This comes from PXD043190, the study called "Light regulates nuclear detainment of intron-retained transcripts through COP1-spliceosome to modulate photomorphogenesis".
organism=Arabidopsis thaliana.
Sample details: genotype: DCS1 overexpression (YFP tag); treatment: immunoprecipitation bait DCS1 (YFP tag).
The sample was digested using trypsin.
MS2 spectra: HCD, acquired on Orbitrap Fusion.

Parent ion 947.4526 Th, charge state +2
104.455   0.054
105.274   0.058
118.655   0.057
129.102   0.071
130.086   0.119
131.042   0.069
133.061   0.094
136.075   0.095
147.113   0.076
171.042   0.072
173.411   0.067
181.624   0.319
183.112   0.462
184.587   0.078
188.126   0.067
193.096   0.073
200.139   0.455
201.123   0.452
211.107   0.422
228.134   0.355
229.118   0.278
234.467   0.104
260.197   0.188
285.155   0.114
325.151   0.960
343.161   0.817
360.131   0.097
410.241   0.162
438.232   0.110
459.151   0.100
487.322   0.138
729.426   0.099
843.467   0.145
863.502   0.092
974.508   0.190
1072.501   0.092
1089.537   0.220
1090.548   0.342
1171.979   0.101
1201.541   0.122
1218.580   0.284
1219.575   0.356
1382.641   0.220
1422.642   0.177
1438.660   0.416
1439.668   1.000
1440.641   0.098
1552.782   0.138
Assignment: EVNIGYEDMNNQQVLK (prob. 99%)
Mods: none
Monoisotopic mass: 1892.8938 Da
Bonds covered: 11 of 15
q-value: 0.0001
Measured neutral mass: 1892.891 Da
Stretches of unproven order: E1-V2, G5-Y6, N11-Q12, Q13-V14
Peak identities: {"129.102": "y1-H2O", "130.086": "y1-NH3", "136.075": "imm(Y)", "147.113": "y1", "200.139": "internal-NI-CO", "201.123": "a2", "211.107": "b2-H2O", "228.134": "internal-NI", "229.118": "b2", "260.197": "y2", "285.155": "internal-NIG", "325.151": "b3-H2O", "343.161": "b3", "360.131": "internal-MNN", "438.232": "b4-H2O", "487.322": "y4", "729.426": "y6", "843.467": "y7", "974.508": "y8", "1072.501": "y9-NH3", "1089.537": "y9", "1218.580": "y10", "1219.575": "y10 13C", "1438.660": "y12"}